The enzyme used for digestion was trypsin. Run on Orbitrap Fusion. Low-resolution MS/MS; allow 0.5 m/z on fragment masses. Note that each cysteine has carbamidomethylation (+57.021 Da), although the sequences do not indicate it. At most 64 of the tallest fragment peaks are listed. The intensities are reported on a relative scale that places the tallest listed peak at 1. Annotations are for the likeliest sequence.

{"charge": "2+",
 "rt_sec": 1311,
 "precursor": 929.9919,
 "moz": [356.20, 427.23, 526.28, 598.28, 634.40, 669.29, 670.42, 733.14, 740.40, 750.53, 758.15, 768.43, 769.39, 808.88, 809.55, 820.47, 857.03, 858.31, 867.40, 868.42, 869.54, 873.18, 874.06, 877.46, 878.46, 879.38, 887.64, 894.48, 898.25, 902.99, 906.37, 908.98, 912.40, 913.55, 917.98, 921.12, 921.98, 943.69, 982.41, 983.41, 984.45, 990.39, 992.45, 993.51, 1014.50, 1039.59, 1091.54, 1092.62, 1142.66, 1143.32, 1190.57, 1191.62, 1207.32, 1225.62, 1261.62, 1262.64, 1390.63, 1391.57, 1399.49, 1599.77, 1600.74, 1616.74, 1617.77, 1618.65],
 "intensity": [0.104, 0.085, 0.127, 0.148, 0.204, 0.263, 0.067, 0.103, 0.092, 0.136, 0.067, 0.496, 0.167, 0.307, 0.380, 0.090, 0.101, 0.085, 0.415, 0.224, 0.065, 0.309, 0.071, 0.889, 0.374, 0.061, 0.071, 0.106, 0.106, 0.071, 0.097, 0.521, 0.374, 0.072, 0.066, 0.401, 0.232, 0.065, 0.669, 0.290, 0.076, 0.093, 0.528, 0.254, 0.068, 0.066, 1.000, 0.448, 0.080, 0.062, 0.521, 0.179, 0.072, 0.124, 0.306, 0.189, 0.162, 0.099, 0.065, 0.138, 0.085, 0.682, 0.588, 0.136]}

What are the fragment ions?
598.28	b(6)
634.40	y(6)
669.29	b(7)
670.42	b(7) M+1
740.40	a(8)
768.43	b(8)
769.39	b(8) M+1
808.88	y(16)^2+
820.47	y(8)
857.03	b(18)^2+
867.40	b(9)
868.42	b(9) M+1
873.18	y(17)^2+
877.46	y(9)
878.46	y(9) M+1
921.12	prec-18^2+
982.41	b(10)
983.41	b(10) M+1
992.45	y(10)
993.51	y(10) M+1
1039.59	b(11)
1091.54	y(11)
1092.62	y(11) M+1
1190.57	y(12)
1191.62	y(12) M+1
1225.62	b(13)
1261.62	y(13)
1262.64	y(13) M+1
1390.63	y(14)
1391.57	y(14) M+1
1399.49	b(15)
1599.77	b(17)
1600.74	b(17) M+1
1616.74	y(16)
1617.77	y(16) M+1

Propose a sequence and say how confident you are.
{"GGKPEEAVVDGSVSSTVLK": 0.99}